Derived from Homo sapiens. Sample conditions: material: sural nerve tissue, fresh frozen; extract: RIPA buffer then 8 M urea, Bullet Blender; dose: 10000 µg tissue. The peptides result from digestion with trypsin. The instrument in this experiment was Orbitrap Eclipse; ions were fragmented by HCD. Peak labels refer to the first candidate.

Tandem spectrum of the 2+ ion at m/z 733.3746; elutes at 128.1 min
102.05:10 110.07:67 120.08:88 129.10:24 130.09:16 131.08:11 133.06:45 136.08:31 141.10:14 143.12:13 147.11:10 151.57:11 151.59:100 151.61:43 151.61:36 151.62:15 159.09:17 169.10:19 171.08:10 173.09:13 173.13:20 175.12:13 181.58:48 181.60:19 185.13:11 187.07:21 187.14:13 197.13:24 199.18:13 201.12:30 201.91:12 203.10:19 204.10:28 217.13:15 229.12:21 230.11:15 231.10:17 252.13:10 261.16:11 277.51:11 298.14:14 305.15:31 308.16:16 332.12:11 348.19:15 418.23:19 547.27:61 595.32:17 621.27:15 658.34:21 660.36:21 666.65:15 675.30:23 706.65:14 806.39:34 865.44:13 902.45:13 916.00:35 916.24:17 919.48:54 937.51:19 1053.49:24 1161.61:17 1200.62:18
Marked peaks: [(120.08, "Imm-F"), (547.27, "y5"), (919.48, "b8"), (133.06, "y1"), (806.39, "b7"), (305.15, "y3"), (204.10, "y2"), (675.30, "b6-H2O"), (187.07, "y2-NH3"), (660.36, "y6"), (203.10, "a2"), (418.23, "y4"), (1161.61, "b10"), (231.10, "b2"), (348.19, "int. SFL"), (102.05, "Imm-E")]
Peptide: TELDSFLIEITAN
Confidence: near certain, 99%
Molecular formula: C65H104N14O24; Theoretical neutral mass: 1464.7348 Da; Error: -0.1 ppm; Explained intensity: 34%; Source protein: 6-phosphogluconate dehydrogenase, decarboxylating (PGD, P52209); Location: 226-238; Species: Homo sapiens; Measured neutral mass: 1464.735 Da